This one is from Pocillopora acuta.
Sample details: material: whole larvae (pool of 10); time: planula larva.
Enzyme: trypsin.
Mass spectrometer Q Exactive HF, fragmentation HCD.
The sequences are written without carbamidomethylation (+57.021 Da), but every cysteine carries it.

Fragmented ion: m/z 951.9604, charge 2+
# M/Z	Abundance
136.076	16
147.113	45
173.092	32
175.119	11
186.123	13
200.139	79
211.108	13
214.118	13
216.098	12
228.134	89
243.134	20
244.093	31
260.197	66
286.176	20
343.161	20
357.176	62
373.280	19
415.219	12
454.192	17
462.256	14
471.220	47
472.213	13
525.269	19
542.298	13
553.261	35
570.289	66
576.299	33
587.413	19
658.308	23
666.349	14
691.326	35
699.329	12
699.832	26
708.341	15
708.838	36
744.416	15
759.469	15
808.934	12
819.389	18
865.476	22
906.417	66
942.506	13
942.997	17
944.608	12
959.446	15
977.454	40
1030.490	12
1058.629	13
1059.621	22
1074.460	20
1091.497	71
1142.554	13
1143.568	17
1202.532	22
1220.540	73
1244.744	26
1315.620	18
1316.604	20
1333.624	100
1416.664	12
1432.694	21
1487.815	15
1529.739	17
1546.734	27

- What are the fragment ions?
  m/z 147.113: y1+ +K
m/z 260.197: y2+ +L
m/z 462.256: y4+ +SD
m/z 576.299: y5+ +N
m/z 691.326: y6+ +D
m/z 819.389: y7+ +Q
m/z 906.417: y8+ +S
m/z 977.454: y9+ +A
m/z 1091.497: y10+ +N
m/z 1220.540: y11+ +E
m/z 1333.624: y12+ +L
m/z 1432.694: y13+ +V
m/z 1546.734: y14+ +N
m/z 228.134: b2+ +NL
m/z 357.176: b3+ +E
m/z 471.220: b4+ +N
m/z 570.289: b5+ +V
m/z 959.446: y9-H2O+
m/z 1202.532: y11-H2O+
m/z 1315.620: y12-H2O+
m/z 1316.604: y12-NH3+
m/z 658.308: y12-H2O++
m/z 708.341: y13-NH3++
m/z 211.108: b2-NH3+
m/z 454.192: b4-NH3+
m/z 553.261: b5-NH3+
m/z 666.349: b6-NH3+
m/z 200.139: a2+
m/z 186.123: int(NV-CO)
m/z 214.118: int(NV)
m/z 216.098: int(SQ)
m/z 243.134: int(LE)
m/z 244.093: int(EN)
m/z 343.161: int(ENV)

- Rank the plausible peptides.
  1. NLENVLENASQDNSDLK	0.99

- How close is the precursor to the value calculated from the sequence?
  m/z calculated: 951.9556. Resulting error: +5.0 ppm.

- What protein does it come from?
  Rootletin-like coiled-coil domain-containing protein (pdam_00009995, A0A3M6V0K0, Pocillopora damicornis), residues 1406 to 1422.